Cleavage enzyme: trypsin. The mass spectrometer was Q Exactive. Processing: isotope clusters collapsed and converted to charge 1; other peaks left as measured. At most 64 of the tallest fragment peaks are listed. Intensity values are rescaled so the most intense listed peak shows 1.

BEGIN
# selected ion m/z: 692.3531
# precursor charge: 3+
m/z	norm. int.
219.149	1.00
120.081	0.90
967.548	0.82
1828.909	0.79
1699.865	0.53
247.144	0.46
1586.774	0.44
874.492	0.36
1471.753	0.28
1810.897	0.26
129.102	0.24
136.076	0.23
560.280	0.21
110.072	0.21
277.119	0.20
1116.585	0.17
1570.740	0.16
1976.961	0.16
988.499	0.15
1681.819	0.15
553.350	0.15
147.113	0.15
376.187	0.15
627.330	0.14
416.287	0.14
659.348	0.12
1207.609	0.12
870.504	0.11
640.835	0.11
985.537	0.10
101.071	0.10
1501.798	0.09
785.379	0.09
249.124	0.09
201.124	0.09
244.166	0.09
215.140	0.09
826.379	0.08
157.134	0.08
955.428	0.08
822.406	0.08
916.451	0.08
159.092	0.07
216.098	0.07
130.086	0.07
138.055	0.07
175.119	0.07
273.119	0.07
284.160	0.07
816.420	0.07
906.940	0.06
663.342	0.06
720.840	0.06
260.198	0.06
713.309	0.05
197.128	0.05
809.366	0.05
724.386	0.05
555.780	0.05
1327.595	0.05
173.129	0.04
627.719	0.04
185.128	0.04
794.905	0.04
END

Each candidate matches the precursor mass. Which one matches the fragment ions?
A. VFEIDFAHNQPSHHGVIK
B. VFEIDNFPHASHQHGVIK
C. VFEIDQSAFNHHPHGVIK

A, i.e. VFEIDFAHNQPSHHGVIK. Matched b and y fragment ions: 15 for A, 11 for B and 11 for C.

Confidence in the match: 0.99
Labelled peaks: 101.07 [imm(Q)] | 110.07 [imm(H)] | 120.08 [imm(F)] | 129.10 [y1-18] | 130.09 [y1-17] | 147.11 [y1] | 219.15 [a2] | 247.14 [b2] | 249.12 [internal-FE-28] | 260.20 [y2] | 277.12 [internal-FE] | 376.19 [b3] | 416.29 [y4] | 553.35 [y5] | 627.33 [y11^2+] | 785.38 [y14-17^2+] | 822.41 [b7] | 874.49 [y8] | 988.50 [y17^2+] | 1116.59 [y10] | 1471.75 [y13] | 1586.77 [y14] | 1699.87 [y15] | 1810.90 [y16-18] | 1828.91 [y16]